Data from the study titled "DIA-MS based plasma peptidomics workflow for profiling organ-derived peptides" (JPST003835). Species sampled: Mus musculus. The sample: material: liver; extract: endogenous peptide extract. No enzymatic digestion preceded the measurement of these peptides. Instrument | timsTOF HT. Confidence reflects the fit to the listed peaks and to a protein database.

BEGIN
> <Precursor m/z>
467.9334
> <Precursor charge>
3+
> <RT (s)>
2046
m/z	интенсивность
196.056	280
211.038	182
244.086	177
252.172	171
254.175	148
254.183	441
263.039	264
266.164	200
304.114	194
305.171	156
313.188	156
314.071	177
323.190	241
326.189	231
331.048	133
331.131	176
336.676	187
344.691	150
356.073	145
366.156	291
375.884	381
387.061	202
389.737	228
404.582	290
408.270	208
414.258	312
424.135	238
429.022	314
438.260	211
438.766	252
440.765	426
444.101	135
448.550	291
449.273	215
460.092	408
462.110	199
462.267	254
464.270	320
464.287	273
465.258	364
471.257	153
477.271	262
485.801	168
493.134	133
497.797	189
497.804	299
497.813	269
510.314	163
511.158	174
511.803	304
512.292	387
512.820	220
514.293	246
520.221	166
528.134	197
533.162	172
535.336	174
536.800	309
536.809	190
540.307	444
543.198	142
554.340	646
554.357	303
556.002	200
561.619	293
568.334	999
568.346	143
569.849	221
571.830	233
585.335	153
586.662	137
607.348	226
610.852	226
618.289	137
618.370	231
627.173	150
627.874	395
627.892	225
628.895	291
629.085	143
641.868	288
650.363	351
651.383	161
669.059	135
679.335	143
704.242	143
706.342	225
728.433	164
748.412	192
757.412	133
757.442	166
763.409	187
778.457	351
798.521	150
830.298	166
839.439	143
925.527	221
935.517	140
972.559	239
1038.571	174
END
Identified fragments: {"477.271": "y4", "540.307": "y9^2+", "266.164": "b2 +HK", "535.336": "b5 +GLV", "650.363": "b6 +D", "778.457": "b7 +K", "389.737": "b7^2+", "925.527": "b8 +F", "511.803": "b9^2+ +P", "568.334": "b10^2+ +L", "641.868": "b11^2+ +F", "305.171": "b3-H2O", "462.267": "precursor-NH3^3+"}
Putative IDs:
#1 HKGLVDKFPLFT, probability 0.99
Molecular formula: C68H104N16O16
Matched intensity: 18%
Bond coverage: 9 of 11
Organism: Mus musculus
Precursor neutral mass: 1400.778 Da
Residues the ladder does not order: H1-K2, L4-V5